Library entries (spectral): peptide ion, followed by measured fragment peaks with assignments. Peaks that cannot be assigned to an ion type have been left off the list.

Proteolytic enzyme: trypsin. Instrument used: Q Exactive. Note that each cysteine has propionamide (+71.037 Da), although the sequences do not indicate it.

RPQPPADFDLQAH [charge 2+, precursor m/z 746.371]
[101.071, 183][imm(Q)] [110.072, 942][imm(H)] [120.081, 563][imm(F)]
[156.077, 999][y1] [169.098, 88][internal PA] [187.072, 131][internal AD]
[209.105, 103][y2-H2O] [227.114, 394][y2] [242.150, 133][internal LQ]
[338.146, 616][y3-NH3] [382.217, 108][b3] [451.231, 179][y4-NH3]
[468.260, 116][y4] [512.748, 87][b9^2] [737.859, 101][precursor-NH3^2]
[762.391, 219][b7] [1024.486, 456][b9] [1137.577, 162][b10]
[1237.633, 96][a11] [1265.629, 182][b11] [1308.673, 187][a12]
[1336.666, 234][b12]
Assignment confidence: firm

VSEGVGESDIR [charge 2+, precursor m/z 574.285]
[102.055, 326][imm(E)] [158.092, 137][y1-NH3] [159.113, 733][a2]
[169.097, 174][b2-H2O] [175.119, 667][y1] [187.108, 359][b2]
[274.104, 232][internal SEG] [288.203, 889][y2] [298.139, 124][b3-H2O]
[373.173, 163][b4] [490.263, 195][y4] [676.326, 999][y6]
[775.396, 165][y7] [832.417, 636][y8] [961.463, 298][y9]
[1048.494, 323][y10]
Assignment confidence: firm

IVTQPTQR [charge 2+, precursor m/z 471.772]
[101.072, 64][imm(Q)] [158.092, 40][y1-NH3] [175.119, 298][y1]
[185.165, 661][a2] [213.160, 244][b2] [251.144, 49][y4^2]
[286.150, 37][y2-NH3] [306.167, 35][y5-H2O^2] [484.251, 133][y4-NH3]
[501.279, 846][y4] [611.326, 35][y5-H2O] [612.311, 60][y5-NH3]
[629.338, 126][y5] [713.363, 35][y6-NH3] [730.385, 999][y6]
[829.453, 149][y7]
Assignment confidence: firm